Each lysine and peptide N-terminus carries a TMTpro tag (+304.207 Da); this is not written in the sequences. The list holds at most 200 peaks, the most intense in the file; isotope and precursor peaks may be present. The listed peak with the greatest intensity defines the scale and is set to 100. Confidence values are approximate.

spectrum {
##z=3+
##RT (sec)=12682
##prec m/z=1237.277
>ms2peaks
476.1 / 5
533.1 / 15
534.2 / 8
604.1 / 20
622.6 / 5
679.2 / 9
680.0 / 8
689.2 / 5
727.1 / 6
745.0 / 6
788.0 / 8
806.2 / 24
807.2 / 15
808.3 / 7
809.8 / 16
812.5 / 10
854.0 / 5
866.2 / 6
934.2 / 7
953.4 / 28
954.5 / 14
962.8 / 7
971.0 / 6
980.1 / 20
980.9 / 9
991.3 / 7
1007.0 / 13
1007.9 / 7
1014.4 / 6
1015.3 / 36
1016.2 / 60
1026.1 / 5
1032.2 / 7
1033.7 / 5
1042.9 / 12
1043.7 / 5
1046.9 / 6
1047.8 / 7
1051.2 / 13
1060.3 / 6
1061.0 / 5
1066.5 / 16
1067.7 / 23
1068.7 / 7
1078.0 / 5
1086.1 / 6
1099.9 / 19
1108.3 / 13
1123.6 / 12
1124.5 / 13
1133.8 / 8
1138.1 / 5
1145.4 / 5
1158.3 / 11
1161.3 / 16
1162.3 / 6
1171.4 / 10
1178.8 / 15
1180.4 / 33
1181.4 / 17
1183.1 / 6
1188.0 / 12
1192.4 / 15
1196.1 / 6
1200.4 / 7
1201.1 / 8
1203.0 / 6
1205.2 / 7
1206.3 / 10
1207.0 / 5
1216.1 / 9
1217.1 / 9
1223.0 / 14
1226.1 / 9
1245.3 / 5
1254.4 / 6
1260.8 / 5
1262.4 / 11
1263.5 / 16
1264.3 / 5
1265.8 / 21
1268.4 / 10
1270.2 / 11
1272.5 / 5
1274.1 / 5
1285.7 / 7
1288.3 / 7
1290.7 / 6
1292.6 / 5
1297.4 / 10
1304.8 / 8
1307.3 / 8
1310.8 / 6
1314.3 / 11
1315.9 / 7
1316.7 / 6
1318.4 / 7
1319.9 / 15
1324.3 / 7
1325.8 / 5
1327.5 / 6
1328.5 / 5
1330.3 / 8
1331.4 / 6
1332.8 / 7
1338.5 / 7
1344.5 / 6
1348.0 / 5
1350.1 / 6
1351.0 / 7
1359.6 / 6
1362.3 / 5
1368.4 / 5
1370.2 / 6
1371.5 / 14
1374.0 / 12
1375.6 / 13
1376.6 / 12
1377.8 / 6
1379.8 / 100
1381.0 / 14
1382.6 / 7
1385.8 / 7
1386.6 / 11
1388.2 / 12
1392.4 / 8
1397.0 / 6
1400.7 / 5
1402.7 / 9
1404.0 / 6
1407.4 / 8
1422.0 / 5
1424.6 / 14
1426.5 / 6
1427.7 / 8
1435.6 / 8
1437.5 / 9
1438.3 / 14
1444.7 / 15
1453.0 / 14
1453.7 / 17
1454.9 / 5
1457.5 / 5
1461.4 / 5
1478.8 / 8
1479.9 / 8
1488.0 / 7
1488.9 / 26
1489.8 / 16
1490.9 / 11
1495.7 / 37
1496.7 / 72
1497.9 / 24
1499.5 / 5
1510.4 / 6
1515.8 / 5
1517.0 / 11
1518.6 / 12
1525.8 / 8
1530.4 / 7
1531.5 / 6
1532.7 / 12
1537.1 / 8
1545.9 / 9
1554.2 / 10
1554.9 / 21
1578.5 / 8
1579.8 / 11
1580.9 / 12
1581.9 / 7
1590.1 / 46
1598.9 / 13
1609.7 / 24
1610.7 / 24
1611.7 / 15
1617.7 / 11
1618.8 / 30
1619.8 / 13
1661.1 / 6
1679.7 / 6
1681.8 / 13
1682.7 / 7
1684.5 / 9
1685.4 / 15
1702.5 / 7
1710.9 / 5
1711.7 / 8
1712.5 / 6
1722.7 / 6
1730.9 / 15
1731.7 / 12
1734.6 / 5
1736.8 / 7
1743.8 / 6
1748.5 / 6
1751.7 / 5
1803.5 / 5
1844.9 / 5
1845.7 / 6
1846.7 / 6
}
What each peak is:
| m/z | ion |
|---|---|
| 476.1 | y3 |
| 533.1 | y4 |
| 604.1 | y5 |
| 806.2 | y6 |
| 807.2 | y6 isotope |
| 812.5 | b5 |
| 953.4 | y7 |
| 954.5 | y7 isotope |
| 980.1 | b15++ |
| 1014.4 | b7 |
| 1015.3 | b16++ |
| 1051.2 | b17++ |
| 1066.5 | y8 |
| 1108.3 | b18++ |
| 1180.4 | y9 |
| 1181.4 | y9 isotope |
| 1192.4 | b20++ |
| 1265.8 | b21++ |
| 1375.6 | b10 |
| 1376.6 | b10 isotope |
| 1453.0 | b24++ |
| 1488.9 | b11 |
| 1489.8 | b11 isotope |
| 1495.7 | y12 |
| 1609.7 | y13 |
| 1610.7 | y13 isotope |
| 1730.9 | b13 |
| 1731.7 | b13 isotope |
| 1751.7 | y15 |
| 1844.9 | b14 |
| 1845.7 | b14 isotope |
Top hit: ATYATSDFTLLELNNAANPAFNLFW[Oxidation]AGWDR [moderate, 70%]; or ATYATSDFTLLELNNAANPAFNLFWAGW[Oxidation]DR [very weak, 15%]; or none of these [very weak, 15%]
Positional isomers that this scan does not fully resolve.
Protein match: Protease 1 (P15636)
Position in protein: 312-341
Taxon: Achromobacter lyticus
Measured neutral mass: 3708.809 Da

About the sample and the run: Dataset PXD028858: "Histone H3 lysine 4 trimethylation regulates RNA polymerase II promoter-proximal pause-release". Origin (species): Mus musculus. Experimental condition: strain: E14 embryonic stem cells, DPY30-mAID; material: cells; extract: immunoprecipitate; mixed conditions: vehicle (DMSO) 0 h and auxin 8 h; anti-RNA polymerase II and IgG control pull-downs. Peptides were produced with trypsin as the protease. The measurements used Orbitrap Fusion Lumos as the mass spectrometer and CID for fragmentation. The fragment scans are low resolution (about ±0.5 m/z).